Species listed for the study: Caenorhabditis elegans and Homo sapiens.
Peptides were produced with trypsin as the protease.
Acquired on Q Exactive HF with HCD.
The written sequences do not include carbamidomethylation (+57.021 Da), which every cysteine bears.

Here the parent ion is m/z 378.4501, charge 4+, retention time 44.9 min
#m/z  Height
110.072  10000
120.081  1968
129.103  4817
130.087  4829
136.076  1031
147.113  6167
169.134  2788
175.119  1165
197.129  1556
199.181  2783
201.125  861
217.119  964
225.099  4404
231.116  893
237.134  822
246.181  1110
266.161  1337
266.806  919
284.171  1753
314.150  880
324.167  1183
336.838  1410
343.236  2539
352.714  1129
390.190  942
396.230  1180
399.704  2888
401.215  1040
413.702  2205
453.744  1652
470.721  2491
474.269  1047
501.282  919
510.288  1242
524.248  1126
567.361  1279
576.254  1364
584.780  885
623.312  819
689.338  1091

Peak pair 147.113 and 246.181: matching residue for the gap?
The observed gap, 99.068, agrees with the residue mass of valine (V), 99.068.

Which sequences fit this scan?
SHVHDLHNLDPVK
Assignment confidence: 99%
Alternative assignments: none

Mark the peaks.
y1 +K 147.113, y2 +V 246.181, y3 +P 343.236, b2 +SH 225.099, b3 +V 324.167, b4 2+ +H 231.116, b5 +D 576.254, b6 +L 689.338, b7 2+ +H 413.702, b8 2+ +N 470.721, b8 3+ 314.150, b10 2+ +LD 584.780, b10 3+ 390.190, y1-H2O 129.103, y1-NH3 130.087, internal PV-CO 169.134, internal PV 197.129, internal HV 237.134, imm. H 110.072